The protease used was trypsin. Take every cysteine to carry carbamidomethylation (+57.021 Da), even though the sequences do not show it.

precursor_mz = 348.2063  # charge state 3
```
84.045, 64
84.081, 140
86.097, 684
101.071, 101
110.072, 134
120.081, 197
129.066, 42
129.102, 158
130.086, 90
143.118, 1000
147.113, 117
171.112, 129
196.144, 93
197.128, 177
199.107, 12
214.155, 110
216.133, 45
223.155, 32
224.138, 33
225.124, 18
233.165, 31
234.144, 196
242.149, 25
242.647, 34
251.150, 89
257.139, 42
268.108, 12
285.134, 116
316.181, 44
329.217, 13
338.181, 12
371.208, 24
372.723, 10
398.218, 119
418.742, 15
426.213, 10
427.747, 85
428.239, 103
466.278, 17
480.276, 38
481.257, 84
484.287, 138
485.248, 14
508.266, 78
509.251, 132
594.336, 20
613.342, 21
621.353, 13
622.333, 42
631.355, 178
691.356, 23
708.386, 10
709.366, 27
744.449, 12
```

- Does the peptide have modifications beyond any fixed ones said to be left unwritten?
  Nope.

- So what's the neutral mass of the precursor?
  Subtract 1.00728 from the m/z and multiply the result by 3: 1041.597 Da.

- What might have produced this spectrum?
  GLQIFHLSK (secure, 99%)

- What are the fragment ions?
  147.113 (y1 +K) | 234.144 (y2 +S) | 484.287 (y4 +HL) | 242.647 (y4(2+)) | 631.355 (y5 +F) | 316.181 (y5(2+)) | 372.723 (y6(2+) +I) | 171.112 (b2 +GL) | 129.102 (y1-H2O) | 130.086 (y1-NH3) | 216.133 (y2-H2O) | 329.217 (y3-H2O) | 466.278 (y4-H2O) | 613.342 (y5-H2O) | 427.747 (y7-H2O(2+)) | 428.239 (y7-NH3(2+)) | 143.118 (a2) | 214.155 (LQ-CO internal) | 223.155 (HL-CO internal) | 242.149 (LQ internal) | 251.150 (HL internal) | 257.139 (FH-CO internal) | 285.134 (FH internal) | 338.181 (HLS internal) | 398.218 (IFH internal) | 485.248 (FHLS internal) | 84.045 (immonium Q-NH3) | 84.081 (immonium K-NH3) | 86.097 (immonium L/I) | 101.071 (immonium Q) | 110.072 (immonium H) | 120.081 (immonium F)

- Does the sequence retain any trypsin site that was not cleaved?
  None were missed.

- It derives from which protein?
  Cellular morphogenesis protein (SMACR_00426, A0A8S8ZSJ4), residues 1095 to 1103.

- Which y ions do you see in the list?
  y1, y2, y4, y5 and y6.

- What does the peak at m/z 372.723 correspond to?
  The peak at m/z 372.723 is assigned to y6(2+), which represents the last 6 residues (IFHLSK), charge 2+.